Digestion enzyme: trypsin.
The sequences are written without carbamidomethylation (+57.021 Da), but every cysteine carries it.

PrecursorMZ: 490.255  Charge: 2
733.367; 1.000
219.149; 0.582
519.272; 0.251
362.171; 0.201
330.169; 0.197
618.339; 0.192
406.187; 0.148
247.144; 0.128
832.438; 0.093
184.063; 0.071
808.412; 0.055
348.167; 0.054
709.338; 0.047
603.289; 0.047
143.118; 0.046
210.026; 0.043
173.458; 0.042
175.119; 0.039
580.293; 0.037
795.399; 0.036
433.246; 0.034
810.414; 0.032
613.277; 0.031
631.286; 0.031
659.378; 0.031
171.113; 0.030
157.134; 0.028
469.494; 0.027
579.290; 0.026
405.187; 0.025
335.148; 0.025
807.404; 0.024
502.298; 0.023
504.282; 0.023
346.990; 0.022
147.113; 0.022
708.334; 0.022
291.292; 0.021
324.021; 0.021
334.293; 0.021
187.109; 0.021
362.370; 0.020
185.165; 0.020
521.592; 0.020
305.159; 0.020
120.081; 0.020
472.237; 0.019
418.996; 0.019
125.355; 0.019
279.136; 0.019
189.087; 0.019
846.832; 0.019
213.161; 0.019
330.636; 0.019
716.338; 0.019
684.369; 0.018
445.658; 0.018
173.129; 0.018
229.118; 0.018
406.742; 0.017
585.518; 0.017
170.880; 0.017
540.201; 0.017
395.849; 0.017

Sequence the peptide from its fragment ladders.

Precursor m/z 490.255 at 2+ works out to 978.495 Da neutral mass.

y ladder as read from the C-terminus, with water plus a proton (19.018) as the base:
y1 175.119: +156.101 = R
y2 335.148: +160.029 = C(+57.02)
y3 406.187: +71.039 = A
y4 519.272: +113.085 = L/I
y5 618.339: +99.067 = V
y6 733.367: +115.028 = D
y7 832.438: +99.071 = V
Remainder from the last y ion to MH+: 147.06 = F

Starting from a proton (1.007), the b series reads from the N-terminus:
b2 247.144: +246.137 = maybe F + V; order not shown
b3 362.171: +115.027 = D

The matched peptide reads FVDVIACR and has a calculated mass of 978.496 Da. These steps cannot tell L from I.

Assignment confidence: very high, 99%
Assigned peaks:
m/z 120.081: imm F
m/z 175.119: y1
m/z 185.165: internal VI-CO
m/z 213.161: internal VI
m/z 219.149: a2
m/z 247.144: b2
m/z 335.148: y2
m/z 362.171: b3
m/z 406.187: y3
m/z 519.272: y4
m/z 618.339: y5
m/z 716.338: y6-NH3
m/z 733.367: y6
m/z 832.438: y7